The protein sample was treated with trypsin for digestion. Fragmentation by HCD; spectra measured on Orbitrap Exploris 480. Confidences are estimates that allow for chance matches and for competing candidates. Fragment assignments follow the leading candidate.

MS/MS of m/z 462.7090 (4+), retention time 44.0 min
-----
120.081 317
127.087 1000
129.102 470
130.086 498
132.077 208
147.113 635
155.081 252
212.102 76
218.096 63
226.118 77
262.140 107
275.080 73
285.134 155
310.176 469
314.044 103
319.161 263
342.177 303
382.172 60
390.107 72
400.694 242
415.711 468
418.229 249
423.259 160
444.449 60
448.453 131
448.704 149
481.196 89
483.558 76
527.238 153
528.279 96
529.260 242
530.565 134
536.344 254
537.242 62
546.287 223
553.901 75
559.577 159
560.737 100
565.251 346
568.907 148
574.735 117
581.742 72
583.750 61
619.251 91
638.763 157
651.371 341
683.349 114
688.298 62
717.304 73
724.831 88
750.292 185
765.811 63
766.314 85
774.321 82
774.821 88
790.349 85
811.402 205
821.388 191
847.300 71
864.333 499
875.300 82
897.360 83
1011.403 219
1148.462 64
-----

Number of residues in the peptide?
Number of residues: 16.

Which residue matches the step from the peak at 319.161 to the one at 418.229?
The residue mass of valine (V) is 99.068, which matches the gap of 99.068.

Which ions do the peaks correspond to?
y1+ +K 147.11
y2+ +D 262.14
y3+ +G 319.16
y4+ +V 418.23
y5+ +Q 546.29
y6+ +H 683.35
y6++ 342.18
y7++ +F 415.71
y12++ 724.83
y12+++ 483.56
y13++ +M 790.35
y13+++ 527.24
y14+++ +N 565.25
y15++++ +P 448.45
b2+ +GP 155.08
y1-H2O+ 129.10
y1-NH3+ 130.09
y5-H2O+ 528.28
y5-NH3+ 529.26
a2+ 127.09
internal-PN 212.10
internal-FH 285.13
immonium F 120.08
y15++++ isotope 448.70

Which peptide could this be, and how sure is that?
{"GPNMMRESDFHQVGDK": 0.99}